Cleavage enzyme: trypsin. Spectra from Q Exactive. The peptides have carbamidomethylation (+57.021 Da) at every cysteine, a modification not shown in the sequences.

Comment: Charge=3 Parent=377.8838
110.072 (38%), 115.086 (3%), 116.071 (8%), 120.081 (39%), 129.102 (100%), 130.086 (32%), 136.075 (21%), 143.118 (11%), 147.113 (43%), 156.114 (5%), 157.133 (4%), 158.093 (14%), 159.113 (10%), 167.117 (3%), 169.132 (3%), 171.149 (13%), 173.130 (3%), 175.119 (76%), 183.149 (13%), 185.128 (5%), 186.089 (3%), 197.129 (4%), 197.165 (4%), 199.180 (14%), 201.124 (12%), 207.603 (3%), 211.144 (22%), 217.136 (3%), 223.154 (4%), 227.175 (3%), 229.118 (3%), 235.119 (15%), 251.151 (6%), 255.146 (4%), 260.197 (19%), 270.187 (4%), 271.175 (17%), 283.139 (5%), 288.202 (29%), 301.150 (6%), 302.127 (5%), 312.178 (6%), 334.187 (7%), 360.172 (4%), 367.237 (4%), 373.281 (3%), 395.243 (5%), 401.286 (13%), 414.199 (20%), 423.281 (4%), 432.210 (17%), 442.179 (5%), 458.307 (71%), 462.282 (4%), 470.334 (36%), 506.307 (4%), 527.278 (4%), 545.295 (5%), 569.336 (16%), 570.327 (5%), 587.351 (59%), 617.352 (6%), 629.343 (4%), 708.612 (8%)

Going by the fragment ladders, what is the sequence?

The 3+ precursor at m/z 377.8838 corresponds to a neutral mass of 1130.630 Da.

y ions in order from the C-terminus, measured from water plus a proton (19.018):
y1 175.119: +156.101 = R
y2 288.202: +113.083 = L/I
y3 401.286: +113.084 = L/I
y4 458.307: +57.021 = G
y5 587.351: +129.044 = E
Last y ion to MH+: 544.29 = an unresolved gap

b series, read from the N-terminus, starting from a proton (1.007):
b? 432.210: +431.203 = an unresolved gap
b? 545.295: +113.085 = L/I

Partial sequence: [431.203]LEGLLR. Leu and Ile weigh the same, so both are written L.

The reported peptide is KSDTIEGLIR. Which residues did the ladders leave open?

- KSDT: calculated 431.202, observed 431.203
The peptide's calculated mass is 1130.630 Da.

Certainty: 0.99
Fragment ions: 158.093 y1-NH3 | 175.119 y1 | 207.603 b4-H2O++ | 271.175 y2-NH3 | 288.202 y2 | 401.286 y3 | 414.199 b4-H2O | 432.210 b4 | 458.307 y4 | 527.278 b5-H2O | 545.295 b5 | 569.336 y5-H2O | 570.327 y5-NH3 | 587.351 y5